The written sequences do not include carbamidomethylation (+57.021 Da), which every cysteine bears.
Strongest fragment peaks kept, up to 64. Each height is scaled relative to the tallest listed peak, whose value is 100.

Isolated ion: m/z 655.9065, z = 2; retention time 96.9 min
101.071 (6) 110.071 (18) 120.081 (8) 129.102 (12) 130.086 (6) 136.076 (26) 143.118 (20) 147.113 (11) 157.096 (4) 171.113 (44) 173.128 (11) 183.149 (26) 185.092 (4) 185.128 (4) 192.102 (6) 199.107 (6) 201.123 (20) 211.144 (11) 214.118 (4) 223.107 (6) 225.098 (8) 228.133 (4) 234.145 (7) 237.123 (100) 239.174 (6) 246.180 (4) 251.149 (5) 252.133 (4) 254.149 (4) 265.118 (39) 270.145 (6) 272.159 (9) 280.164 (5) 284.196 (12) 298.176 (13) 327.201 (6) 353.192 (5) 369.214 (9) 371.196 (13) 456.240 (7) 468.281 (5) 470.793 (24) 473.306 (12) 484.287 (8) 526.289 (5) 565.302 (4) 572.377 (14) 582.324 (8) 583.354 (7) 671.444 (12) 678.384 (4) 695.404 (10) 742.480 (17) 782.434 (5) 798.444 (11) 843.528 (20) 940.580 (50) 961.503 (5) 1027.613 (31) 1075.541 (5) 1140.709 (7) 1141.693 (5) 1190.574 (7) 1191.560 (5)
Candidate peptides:
#1 VAISPTAVVNLVK: very high, 99%
Elemental formula: C60H107N15O17
Intensity explained: 45%
Assigned peaks:
101.071 (6)[?] 110.071 (18)[?] 120.081 (8)[?] 129.102 (12)[y1-H2O] 130.086 (6)[y1-NH3] 136.076 (26)[?] 143.118 (20)[a2] 147.113 (11)[y1] 157.096 (4)[?] 171.113 (44)[b2] 173.128 (11)[?] 183.149 (26)[?] 185.092 (4)[?] 185.128 (4)[?] 192.102 (6)[?] 199.107 (6)[?] 201.123 (20)[?] 211.144 (11)[?] 214.118 (4)[?] 223.107 (6)[?] 225.098 (8)[?] 228.133 (4)[?] 234.145 (7)[?] 237.123 (100)[?] 239.174 (6)[?] 246.180 (4)[y2] 251.149 (5)[?] 252.133 (4)[int. PTA-H2O] 254.149 (4)[int. AIS-H2O] 265.118 (39)[?] 270.145 (6)[int. PTA] 272.159 (9)[int. AIS] 280.164 (5)[int. ISP-H2O] 284.196 (12)[b3] 298.176 (13)[int. ISP] 327.201 (6)[int. VNL] 353.192 (5)[?] 369.214 (9)[int. AISP] 371.196 (13)[?] 456.240 (7)[?] 468.281 (5)[b5] 470.793 (24)[y9^2+] 473.306 (12)[y4] 484.287 (8)[?] 526.289 (5)[?] 565.302 (4)[?] 572.377 (14)[y5] 582.324 (8)[int. PTAVVN] 583.354 (7)[?] 671.444 (12)[y6] 678.384 (4)[?] 695.404 (10)[?] 742.480 (17)[y7] 782.434 (5)[?] 798.444 (11)[?] 843.528 (20)[y8] 940.580 (50)[y9] 961.503 (5)[?] 1027.613 (31)[y10] 1075.541 (5)[?] 1140.709 (7)[?] 1141.693 (5)[?] 1190.574 (7)[?] 1191.560 (5)[?]

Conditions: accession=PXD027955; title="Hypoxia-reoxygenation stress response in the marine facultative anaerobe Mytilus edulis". Sample source (organism): Mytilus edulis. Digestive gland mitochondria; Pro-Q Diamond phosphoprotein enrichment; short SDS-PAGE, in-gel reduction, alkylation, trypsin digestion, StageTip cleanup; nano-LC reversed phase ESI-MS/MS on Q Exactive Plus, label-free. The sample: material: digestive gland mitochondria; extract: phosphoprotein enrichment; treatment: hypoxia-reoxygenation (10 min anoxia, 15 min reoxygenation). Protease: trypsin.